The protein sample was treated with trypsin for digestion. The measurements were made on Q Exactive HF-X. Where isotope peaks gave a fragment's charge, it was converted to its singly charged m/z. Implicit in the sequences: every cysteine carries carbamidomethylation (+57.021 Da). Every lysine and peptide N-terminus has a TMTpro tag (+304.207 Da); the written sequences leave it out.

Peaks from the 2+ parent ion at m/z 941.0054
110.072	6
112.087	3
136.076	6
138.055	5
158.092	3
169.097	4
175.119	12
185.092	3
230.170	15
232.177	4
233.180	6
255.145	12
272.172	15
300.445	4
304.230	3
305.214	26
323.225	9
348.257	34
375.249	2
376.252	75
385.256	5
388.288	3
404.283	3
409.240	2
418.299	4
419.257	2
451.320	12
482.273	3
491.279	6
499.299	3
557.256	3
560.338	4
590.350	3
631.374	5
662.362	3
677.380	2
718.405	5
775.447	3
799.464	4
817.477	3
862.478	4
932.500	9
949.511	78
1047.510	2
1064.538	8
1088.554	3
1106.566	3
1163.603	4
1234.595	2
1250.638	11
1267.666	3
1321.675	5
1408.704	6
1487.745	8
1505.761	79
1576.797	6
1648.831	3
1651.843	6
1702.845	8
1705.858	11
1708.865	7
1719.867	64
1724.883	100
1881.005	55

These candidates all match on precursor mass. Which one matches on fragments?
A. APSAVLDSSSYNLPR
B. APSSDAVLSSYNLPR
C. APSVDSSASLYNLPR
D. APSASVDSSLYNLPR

Chosen: D (APSASVDSSLYNLPR).

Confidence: high
Explained peaks: {"112.087": "imm(R-17)", "136.076": "imm(Y)", "158.092": "y1-17", "175.119": "y1", "185.092": "internal PS", "255.145": "y2-17", "272.172": "y2", "305.214": "cleaved tag", "348.257": "a1", "376.252": "b1", "385.256": "y3", "482.273": "y4-17", "499.299": "y4", "557.256": "internal PSASVD", "560.338": "b3", "631.374": "b4", "662.362": "y5", "718.405": "b5", "775.447": "y6", "799.464": "b6-18", "817.477": "b6", "862.478": "y7", "932.500": "b7", "949.511": "y8", "1047.510": "y9-17", "1064.538": "y9", "1088.554": "b9-18", "1106.566": "b9", "1163.603": "y10", "1250.638": "y11", "1321.675": "y12", "1408.704": "y13", "1487.745": "y14-18", "1505.761": "y14", "1881.005": "precursor"}